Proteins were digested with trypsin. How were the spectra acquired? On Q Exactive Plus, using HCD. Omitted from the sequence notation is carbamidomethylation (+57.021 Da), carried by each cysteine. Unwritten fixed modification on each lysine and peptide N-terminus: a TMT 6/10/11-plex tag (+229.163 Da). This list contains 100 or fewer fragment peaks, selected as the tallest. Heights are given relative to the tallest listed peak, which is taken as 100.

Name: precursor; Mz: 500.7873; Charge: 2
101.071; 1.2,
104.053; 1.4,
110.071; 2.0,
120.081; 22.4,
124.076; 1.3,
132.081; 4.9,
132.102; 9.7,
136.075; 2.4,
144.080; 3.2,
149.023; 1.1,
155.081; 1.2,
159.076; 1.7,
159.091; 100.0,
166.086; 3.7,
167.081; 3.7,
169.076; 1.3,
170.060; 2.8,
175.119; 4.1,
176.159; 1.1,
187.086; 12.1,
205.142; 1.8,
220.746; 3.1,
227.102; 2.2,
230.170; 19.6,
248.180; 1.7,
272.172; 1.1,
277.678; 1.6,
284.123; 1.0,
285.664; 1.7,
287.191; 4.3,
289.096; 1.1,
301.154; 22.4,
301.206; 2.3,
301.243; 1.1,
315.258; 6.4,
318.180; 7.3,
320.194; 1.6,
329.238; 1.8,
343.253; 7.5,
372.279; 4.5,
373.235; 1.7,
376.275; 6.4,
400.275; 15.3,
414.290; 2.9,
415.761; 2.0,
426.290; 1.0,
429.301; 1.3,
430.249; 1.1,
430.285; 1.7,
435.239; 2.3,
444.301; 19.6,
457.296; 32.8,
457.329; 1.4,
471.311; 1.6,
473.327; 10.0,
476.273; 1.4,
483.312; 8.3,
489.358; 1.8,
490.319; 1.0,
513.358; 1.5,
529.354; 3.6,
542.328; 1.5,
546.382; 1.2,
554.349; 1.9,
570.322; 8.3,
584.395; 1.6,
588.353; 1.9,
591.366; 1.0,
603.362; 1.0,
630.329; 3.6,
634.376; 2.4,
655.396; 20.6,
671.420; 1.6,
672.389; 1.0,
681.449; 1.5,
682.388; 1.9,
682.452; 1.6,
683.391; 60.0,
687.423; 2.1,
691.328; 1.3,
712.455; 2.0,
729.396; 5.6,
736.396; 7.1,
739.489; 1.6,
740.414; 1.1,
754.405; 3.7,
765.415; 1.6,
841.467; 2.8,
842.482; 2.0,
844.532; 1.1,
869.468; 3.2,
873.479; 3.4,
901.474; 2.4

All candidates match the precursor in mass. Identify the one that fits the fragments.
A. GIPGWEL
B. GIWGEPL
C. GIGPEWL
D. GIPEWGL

C, which is GIGPEWL.

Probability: 0.95
Interpreted peaks: 132.102 y(1) +L, 318.180 y(2) +W, 287.191 b(1) +G, 400.275 b(2) +I, 457.296 b(3) +G, 554.349 b(4) +P, 683.391 b(5) +E, 869.468 b(6) +W, 372.279 a(2), 429.301 a(3), 655.396 a(5), 155.081 internal GP, 227.102 internal PE, 284.123 internal GPE, 159.091 W immonium, 230.170 intact tag